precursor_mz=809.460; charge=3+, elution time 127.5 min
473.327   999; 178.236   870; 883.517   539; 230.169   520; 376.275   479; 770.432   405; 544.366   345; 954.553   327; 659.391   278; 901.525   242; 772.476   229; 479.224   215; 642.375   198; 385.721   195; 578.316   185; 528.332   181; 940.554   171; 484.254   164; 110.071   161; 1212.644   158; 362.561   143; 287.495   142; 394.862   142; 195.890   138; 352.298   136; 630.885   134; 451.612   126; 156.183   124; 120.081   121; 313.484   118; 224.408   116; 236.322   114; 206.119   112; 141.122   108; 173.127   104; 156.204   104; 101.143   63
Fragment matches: 376.275 = y1; 473.327 = y2; 544.366 = y3; 659.391 = y4; 772.476 = y5; 901.525 = y6; 528.332 = b3; 642.375 = b4; 770.432 = b5; 883.517 = b6; 954.553 = b7; 1212.644 = b10; 230.169 = intact tag
ID: (tmt)-GLQNQIANSGLTVELDAPK(tmt) (99%)
PTMs: a TMT 6/10/11-plex tag on the N-terminus and a TMT 6/10/11-plex tag on K19
Calculated mass: 2425.3582 Da
Explained intensity: 55%
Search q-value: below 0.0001

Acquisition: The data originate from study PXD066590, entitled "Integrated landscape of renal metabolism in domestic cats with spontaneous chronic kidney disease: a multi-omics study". Sample organism: Felis catus. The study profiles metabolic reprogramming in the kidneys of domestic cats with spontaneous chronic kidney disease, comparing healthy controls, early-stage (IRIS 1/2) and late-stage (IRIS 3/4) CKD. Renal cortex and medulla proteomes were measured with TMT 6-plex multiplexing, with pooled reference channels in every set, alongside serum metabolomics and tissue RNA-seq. Sample details: material: kidney cortex. Proteolysis was carried out with trypsin. Analysis was carried out on Orbitrap Fusion Lumos.